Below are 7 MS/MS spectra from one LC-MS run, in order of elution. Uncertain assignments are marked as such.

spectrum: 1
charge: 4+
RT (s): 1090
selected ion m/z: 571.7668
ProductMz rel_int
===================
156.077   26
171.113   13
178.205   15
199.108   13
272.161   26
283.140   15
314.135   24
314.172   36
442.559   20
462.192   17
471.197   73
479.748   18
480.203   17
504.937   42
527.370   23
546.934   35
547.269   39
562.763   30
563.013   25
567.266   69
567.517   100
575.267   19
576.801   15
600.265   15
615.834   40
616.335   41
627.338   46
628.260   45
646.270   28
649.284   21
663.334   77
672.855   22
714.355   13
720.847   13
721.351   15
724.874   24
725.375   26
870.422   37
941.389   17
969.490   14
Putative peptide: EGAHNHPTDPSATVNEPRAFH
Assignment confidence: good
Other candidates: nothing close
Precursor error: -1.6 ppm
Annotation: 567.517 precursor-17(4+), 663.334 y12(2+), 471.197 b9-18(2+), 567.266 precursor-18(4+), 627.338 y5, 628.260 b6-18, 547.269 y15(3+) 13C, 870.422 y7, 314.172 y5(2+), 546.934 y15(3+), 646.270 b6, 156.077 y1, 272.161 internal-ATV, 314.135 internal-PTD, 649.284 b13-18(2+), 442.559 y12(3+), 941.389 b9-18, 480.203 b9(2+), 721.351 y13(2+) 13C, 969.490 y8, 171.113 internal-PT-28, 720.847 y13(2+), 199.108 internal-PT

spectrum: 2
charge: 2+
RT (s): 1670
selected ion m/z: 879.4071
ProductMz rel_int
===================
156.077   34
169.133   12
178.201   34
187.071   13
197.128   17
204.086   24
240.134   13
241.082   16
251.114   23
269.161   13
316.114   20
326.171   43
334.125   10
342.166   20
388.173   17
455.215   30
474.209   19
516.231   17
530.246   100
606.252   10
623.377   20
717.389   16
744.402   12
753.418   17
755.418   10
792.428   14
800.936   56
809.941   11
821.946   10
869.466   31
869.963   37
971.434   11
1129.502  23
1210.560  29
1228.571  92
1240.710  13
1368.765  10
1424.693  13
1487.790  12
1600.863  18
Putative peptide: EKPEQESSVDVPVEEG
Assignment confidence: tentative
Other candidates: nothing close
Annotation: 530.246 y5, 1228.571 b11, 326.171 internal-PVE, 455.215 internal-PVEE, 1210.560 b11-18, 1129.502 b10, 316.114 y3-18, 187.071 y2-18, 1424.693 b13, 240.134 b2-18, 334.125 y3

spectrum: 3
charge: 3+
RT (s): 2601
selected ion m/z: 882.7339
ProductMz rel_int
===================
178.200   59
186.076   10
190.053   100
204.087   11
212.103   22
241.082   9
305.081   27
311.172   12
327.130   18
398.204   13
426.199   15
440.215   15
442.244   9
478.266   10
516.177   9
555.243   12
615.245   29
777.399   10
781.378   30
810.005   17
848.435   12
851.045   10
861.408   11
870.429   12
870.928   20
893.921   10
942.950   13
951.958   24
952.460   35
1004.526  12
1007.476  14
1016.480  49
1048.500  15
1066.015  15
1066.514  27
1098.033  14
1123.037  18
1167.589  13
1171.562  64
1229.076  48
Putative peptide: (+42.01)-M(+15.99)DPNVEYSGEGNKYGVAKSVTDVE
Assignment confidence: good
Other candidates: nothing close
Precursor error: -0.2 ppm
Annotation: 190.053 b1, 1171.562 y22(2+), 1016.480 y19(2+), 1229.076 y23(2+), 952.460 y18(2+) 13C, 781.378 y22(3+), 615.245 b5, 305.081 b2, 1066.514 y20(2+) 13C, 951.958 y18(2+), 212.103 internal-PN, 870.928 y17(2+) 13C, 327.130 internal-DPN, 1123.037 y21(2+), 426.199 internal-DPNV, 1066.015 y20(2+), 440.215 internal-PNVE, 1007.476 y19-18(2+), 942.950 y18-18(2+), 1167.589 y11, 848.435 y8, 1004.526 y10, 311.172 internal-PNV, 870.429 y17(2+), 861.408 precursor-64(3+), 777.399 y7, 516.177 b4, 241.082 b2-64

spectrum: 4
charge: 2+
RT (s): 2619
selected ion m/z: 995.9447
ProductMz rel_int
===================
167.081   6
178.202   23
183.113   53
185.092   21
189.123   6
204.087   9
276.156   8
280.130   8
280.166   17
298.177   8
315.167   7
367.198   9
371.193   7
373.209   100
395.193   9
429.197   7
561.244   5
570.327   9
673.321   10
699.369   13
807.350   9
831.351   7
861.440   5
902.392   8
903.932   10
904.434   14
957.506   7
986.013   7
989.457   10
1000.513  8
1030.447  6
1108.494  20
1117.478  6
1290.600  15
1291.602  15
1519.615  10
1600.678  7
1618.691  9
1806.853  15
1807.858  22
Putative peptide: TNNIDDSAAQSGETDVPSLG
Assignment confidence: good
Other candidates: nothing close
Precursor error: -0.7 ppm
Annotation: 373.209 y4, 280.166 internal-PSL-18, 1519.615 b15, 1618.691 b16, 276.156 y3, 298.177 internal-PSL, 902.392 b9, 1600.678 b16-18, 831.351 b8, 189.123 y2, 1030.447 b10, 1117.478 b11

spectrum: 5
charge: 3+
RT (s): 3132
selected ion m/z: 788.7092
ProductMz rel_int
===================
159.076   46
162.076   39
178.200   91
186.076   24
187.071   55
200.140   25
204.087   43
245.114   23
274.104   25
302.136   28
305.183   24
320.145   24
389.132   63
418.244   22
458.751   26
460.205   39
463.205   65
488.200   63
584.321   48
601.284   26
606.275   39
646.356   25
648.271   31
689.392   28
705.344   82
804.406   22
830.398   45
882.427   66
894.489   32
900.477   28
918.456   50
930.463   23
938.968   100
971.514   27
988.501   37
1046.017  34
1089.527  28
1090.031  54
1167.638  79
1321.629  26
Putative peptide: DASDVINEAKSNTTNVVDDAKSA
Assignment confidence: firm
Other candidates: nothing close
Precursor error: -1.3 ppm
Annotation: 938.968 y18(2+), 705.344 y7, 882.427 y17(2+), 389.132 b4, 488.200 b5, 187.071 b2, 1090.031 y21(2+) 13C, 918.456 y9, 159.076 a2, 830.398 b16(2+), 460.205 a5, 606.275 y6, 988.501 y19(2+), 1046.017 y20(2+), 302.136 internal-SDV, 1089.527 y21(2+), 601.284 b6, 1321.629 y13, 200.140 internal-AK, 274.104 b3, 305.183 y3, 930.463 y18-17(2+), 804.406 y8

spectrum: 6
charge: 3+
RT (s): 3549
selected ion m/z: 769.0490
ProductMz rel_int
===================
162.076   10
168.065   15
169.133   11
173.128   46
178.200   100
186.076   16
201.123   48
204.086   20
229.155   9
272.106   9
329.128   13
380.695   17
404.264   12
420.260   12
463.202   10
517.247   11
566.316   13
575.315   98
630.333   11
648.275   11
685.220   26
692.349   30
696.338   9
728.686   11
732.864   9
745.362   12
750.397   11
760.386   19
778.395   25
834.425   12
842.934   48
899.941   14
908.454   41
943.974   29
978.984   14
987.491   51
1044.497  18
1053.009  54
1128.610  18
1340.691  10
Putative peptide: TVMSAMGEEQIAALKDIGGRNN
Assignment confidence: good
Other candidates: nothing close
Precursor error: +2.1 ppm
Annotation: 1053.009 y20(2+), 987.491 y19(2+), 842.934 y16(2+), 201.123 b2, 173.128 a2, 908.454 y17(2+), 943.974 y18(2+), 1128.610 y11, 1044.497 y20-17(2+), 978.984 y19-17(2+), 899.941 y17-17(2+), 834.425 y16-17(2+), 745.362 y7, 630.333 y6, 517.247 y5

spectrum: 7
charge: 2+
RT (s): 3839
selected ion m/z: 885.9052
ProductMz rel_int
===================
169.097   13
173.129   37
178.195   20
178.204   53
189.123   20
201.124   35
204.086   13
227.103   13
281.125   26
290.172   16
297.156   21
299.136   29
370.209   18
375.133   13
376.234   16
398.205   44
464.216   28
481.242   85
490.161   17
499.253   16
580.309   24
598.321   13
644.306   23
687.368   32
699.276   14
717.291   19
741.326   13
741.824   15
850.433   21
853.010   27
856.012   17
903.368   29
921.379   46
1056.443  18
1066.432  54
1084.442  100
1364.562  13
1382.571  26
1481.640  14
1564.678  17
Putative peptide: MGADDGGLGFYPSNVTVA
Assignment confidence: good
Other candidates: nothing close
Precursor error: +1.6 ppm
Annotation: 1084.442 b11, 1066.432 b11-18, 921.379 b10, 398.205 internal-PSNV, 173.129 internal-VT-28, 201.124 internal-VT, 687.368 y7, 903.368 b10-18, 299.136 internal-PSN, 1382.571 b14, 281.125 internal-PSN-18, 850.433 y8, 189.123 y2, 717.291 b8, 1056.443 a11, 1564.678 b16-18, 490.161 b5, 499.253 internal-PSNVT, 290.172 y3, 1481.640 b15, 699.276 b8-18, 375.133 b4, 1364.562 b14-18, 598.321 internal-PSNVTV

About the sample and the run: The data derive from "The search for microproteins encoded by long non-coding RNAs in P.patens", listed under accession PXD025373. Organism: Physcomitrium patens. Endogenous peptide extraction as described previously; LC-MS/MS on a Q Exactive HF. Conditions of this sample: material: gametophore; extract: endogenous peptides. The peptides were measured without protease digestion. MS/MS on Q Exactive HF, fragmentation by HCD.